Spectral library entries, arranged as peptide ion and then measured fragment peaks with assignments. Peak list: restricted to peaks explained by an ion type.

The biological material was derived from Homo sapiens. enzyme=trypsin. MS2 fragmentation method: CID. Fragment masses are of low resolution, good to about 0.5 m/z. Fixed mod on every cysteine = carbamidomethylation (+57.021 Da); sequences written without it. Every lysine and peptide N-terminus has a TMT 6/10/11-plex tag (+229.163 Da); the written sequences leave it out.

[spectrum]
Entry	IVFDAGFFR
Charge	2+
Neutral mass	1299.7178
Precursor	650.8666
305.1: 3 y2-17
315.3: 6 a1
343.2: 11 b1
442.3: 8 b2
580.2: 3 y5-17
589.3: 4 b3
597.2: 100 y5
598.1: 18 y5 M+1
641.9: 11 parent-18(2+)
704.3: 95 b4
705.3: 11 b4 M+1
712.4: 4 y6
775.3: 3 b5
832.3: 7 b6
859.5: 9 y7
951.4: 2 a7
958.4: 20 y8
979.4: 8 b7
1126.5: 4 b8
Estimated confidence: 0.99

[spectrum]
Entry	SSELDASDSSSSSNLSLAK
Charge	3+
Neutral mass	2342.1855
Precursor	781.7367
376.2: 38 y1
377.2: 10 y1 M+1
447.2: 58 y2
448.2: 19 y2 M+1
560.3: 21 y3
595.9: 6 b10-18(2+)
639.4: 7 b11-18(2+)
646.2: 8 b4
647.3: 39 y4
761.3: 11 b5
832.2: 8 b6
849.2: 100 y15(2+) or b15(2+)
892.8: 18 b16(2+)
919.3: 6 b7
949.4: 8 b17(2+)
975.4: 6 b18-18(2+)
984.9: 49 b18(2+)
Estimated confidence: 0.99

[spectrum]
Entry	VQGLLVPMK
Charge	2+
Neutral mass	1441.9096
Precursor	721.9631
301.3: 7 a1
329.3: 13 b1
376.3: 18 y1
457.3: 10 b2
514.3: 10 b3
599.3: 6 a4
604.3: 100 y3
605.4: 10 y3 M+1
627.3: 24 b4
703.3: 24 y4
704.4: 10 y4 M+1
740.3: 36 b5
741.3: 7 b5 M+1
816.6: 18 y5
839.5: 57 b6
840.5: 13 b6 M+1
929.5: 5 y6
986.5: 12 y7
1067.7: 6 b8
1097.6: 5 y8-17
1114.6: 18 y8
Estimated confidence: 0.99

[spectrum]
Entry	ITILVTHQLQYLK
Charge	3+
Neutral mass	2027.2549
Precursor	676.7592
376.3: 38 y1
489.3: 39 y2
490.3: 10 y2 M+1
495.3: 9 b7-18(2+)
502.4: 8 y6-18(2+)
504.3: 14 b7(2+)
557.3: 7 b3
568.3: 100 b8(2+)
579.9: 13 y7(2+)
615.9: 12 b9-18(2+)
624.9: 59 b9(2+)
630.5: 7 y8(2+)
652.3: 50 y3
653.4: 8 y3 M+1
670.2: 8 b4
688.9: 36 b10(2+)
763.5: 13 y4-17
769.3: 20 b5
770.5: 43 b11(2+)
780.6: 59 y4
826.9: 16 b12(2+)
870.5: 36 b6
893.6: 57 y5
1007.7: 9 b7
1021.5: 13 y6
Estimated confidence: 0.99